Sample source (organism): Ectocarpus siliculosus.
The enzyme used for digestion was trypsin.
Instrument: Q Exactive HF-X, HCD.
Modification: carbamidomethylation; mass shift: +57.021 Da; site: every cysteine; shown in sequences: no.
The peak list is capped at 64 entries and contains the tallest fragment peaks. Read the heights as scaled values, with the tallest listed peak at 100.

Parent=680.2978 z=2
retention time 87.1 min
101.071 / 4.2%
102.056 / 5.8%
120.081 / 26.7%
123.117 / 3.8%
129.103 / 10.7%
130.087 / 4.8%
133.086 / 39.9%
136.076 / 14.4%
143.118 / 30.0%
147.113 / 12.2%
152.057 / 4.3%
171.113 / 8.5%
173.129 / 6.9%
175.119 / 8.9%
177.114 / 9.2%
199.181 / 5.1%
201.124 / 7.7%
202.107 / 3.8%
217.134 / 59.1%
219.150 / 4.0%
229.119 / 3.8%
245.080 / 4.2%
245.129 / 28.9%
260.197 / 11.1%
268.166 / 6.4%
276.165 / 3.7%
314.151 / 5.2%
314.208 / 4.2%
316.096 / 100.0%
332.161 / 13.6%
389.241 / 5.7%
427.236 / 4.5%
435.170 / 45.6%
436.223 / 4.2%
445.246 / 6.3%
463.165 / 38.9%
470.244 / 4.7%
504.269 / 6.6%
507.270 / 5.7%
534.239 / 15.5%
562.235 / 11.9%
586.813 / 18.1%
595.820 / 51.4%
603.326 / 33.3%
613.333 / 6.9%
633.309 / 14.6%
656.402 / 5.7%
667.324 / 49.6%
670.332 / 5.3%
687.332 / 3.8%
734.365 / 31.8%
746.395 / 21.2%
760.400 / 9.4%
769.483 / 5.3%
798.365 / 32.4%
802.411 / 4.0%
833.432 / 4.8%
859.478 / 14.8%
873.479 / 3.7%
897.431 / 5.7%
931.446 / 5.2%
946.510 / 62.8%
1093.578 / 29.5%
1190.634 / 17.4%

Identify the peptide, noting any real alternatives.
{"[-17.0265]-QGM[+15.9949]FVMPFM[+15.9949]TR": "99%"}

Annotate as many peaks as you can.
101.071 imm Q | 120.081 imm F | 175.119 y1 | 276.165 y2 | 316.096 b3 | 435.170 a4 | 463.165 b4 | 534.239 a5 | 562.235 b5 | 603.326 y5-CH4SO | 667.324 y5 | 734.365 y6-CH4SO | 798.365 y6 | 833.432 y7-CH4SO | 897.431 y7
Looks chimeric with: GLPFSLLEDEIK (2+, m/z 680.87): 147.113 y1 | 171.113 b2 | 260.197 y2 | 268.166 b3 | 389.241 y3 | 504.269 y4 | 633.309 y5 | 746.395 y6 | 859.478 y7 | 946.510 y8 | 1093.578 y9 | 1190.634 y10